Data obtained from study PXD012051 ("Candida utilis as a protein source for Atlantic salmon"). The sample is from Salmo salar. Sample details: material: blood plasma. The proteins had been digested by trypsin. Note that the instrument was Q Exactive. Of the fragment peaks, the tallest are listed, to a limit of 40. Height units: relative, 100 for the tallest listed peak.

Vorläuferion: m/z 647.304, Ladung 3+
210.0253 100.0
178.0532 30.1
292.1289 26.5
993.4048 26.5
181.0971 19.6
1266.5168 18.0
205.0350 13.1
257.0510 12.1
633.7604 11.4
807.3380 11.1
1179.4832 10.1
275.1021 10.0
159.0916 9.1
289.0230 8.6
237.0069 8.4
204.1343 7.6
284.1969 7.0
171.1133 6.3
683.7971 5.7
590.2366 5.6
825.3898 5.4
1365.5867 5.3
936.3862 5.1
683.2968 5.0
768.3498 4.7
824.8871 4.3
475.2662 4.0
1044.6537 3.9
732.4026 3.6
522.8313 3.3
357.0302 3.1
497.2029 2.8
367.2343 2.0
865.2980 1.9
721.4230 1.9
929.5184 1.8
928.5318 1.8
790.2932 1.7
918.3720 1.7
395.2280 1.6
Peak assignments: 292.1289 b2 | 993.4048 y9 | 1266.5168 y11 | 633.7604 y11++ | 807.3380 y7 | 1179.4832 y10 | 275.1021 b2-NH3 | 159.0916 imm(W) | 204.1343 y2 | 284.1969 int. IGI | 171.1133 int. IG | 683.7971 y12++ isotope | 825.3898 y15++ isotope | 1365.5867 y12 | 936.3862 y8 | 683.2968 y12++ | 768.3498 y14++ | 824.8871 y15++ | 475.2662 y4 | 497.2029 y9++ | 918.3720 y8-H2O
Plausible peptides:
- YQIGIVSWGEGC[+57.0215]DRDGK | high
PTMs: carbamidomethylation on C12; Chemical formula: C83H126N24O28S; Share of listed intensity explained: 46%; Backbone bonds with an ion: 10 of 16; Measured neutral mass: 1938.890 Da; Termini: one end was not made by the enzyme